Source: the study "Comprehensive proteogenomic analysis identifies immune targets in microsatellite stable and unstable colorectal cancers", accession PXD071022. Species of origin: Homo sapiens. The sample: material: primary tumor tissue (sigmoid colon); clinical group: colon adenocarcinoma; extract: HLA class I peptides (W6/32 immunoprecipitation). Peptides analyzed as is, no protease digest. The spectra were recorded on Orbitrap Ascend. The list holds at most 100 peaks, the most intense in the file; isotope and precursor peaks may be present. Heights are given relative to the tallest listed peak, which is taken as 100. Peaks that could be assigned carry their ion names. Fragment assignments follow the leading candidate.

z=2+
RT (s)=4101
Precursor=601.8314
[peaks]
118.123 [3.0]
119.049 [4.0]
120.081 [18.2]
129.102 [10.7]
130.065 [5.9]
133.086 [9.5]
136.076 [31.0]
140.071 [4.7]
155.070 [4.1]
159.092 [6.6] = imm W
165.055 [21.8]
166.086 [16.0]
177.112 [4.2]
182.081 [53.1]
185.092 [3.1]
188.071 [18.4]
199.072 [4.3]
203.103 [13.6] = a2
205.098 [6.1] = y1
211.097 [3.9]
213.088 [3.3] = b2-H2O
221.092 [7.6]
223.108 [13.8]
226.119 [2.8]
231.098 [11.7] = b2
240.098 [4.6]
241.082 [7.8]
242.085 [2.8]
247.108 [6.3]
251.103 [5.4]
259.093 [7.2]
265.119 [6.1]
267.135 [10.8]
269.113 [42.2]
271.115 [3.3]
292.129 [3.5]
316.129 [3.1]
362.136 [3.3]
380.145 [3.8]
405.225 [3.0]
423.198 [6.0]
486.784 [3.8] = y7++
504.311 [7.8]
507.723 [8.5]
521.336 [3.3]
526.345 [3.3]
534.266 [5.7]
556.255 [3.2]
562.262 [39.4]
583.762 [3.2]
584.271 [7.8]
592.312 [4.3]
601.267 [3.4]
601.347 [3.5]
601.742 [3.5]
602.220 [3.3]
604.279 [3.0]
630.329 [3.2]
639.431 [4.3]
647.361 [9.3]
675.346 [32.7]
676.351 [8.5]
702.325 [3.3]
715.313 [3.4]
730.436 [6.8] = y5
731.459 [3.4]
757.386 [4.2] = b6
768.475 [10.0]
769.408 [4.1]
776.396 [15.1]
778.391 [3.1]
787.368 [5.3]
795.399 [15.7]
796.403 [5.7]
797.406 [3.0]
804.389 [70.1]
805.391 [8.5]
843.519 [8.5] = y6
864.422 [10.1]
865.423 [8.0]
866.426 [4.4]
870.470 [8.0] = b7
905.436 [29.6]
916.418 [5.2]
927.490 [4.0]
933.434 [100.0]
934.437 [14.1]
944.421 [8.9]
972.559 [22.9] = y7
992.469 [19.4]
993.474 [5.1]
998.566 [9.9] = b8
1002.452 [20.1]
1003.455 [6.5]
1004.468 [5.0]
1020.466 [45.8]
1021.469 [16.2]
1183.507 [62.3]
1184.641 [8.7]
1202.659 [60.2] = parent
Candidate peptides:
1. TEELQRIKW (0.90)
PTMs: none; Molecular formula: C54H87N15O16; Error: +2.3 ppm; Intensity explained: 14%; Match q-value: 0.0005; From protein: Cytohesin-4 (CYTH4, Q9UIA0); Location: 16-24; Neutral mass: 1201.648 Da; Residues the ladder does not order: T1-E2, Q5-R6
Another precursor seems to contribute: REFELEESY/2 at m/z 601.27, with 182.081 -> y1 | 269.113 -> y2 | 562.262 -> b4 | 675.346 -> b5 | 804.389 -> b6 | 933.434 -> b7 | 1020.466 -> b8